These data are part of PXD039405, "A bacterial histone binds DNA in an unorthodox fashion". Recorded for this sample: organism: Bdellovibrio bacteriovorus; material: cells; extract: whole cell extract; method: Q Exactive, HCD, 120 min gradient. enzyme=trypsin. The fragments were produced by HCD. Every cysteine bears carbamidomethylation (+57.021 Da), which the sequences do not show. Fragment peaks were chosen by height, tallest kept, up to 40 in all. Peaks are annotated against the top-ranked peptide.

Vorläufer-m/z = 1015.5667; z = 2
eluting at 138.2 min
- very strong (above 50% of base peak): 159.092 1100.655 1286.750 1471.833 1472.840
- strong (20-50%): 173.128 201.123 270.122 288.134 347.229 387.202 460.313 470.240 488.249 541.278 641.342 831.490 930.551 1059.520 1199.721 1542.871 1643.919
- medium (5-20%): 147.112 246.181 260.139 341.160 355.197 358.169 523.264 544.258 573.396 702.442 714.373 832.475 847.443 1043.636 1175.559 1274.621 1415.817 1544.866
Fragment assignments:
147.112  y1
246.181  y2
347.229  y3
460.313  y4
573.396  y5
702.442  y6
930.551  y8
1043.636  y9
1100.655  y10
1199.721  y11
1286.750  y12
1471.833  y14
1542.871  y15
1643.919  y16
201.123  b2
387.202  b3
488.249  b4
470.240  b4-H2O
541.278  b5-H2O
173.128  a2
260.139  internal WT-CO
270.122  internal WT-H2O
288.134  internal WT
358.169  internal TAGQ
159.092  immonium W
1472.840  y14 isotope
Ranking:
  TVWTAGQSVGLVEEILTVK (prob. 0.99)
Calculated mass: 2029.1096 Da; Protein: 2-nitropropane dioxygenase (B9G79_08345, A0A1Z3N7X3); Protein positions: 291-309; Order not fixed by the main ion series: T1-V2, G6-Q7, V12-E13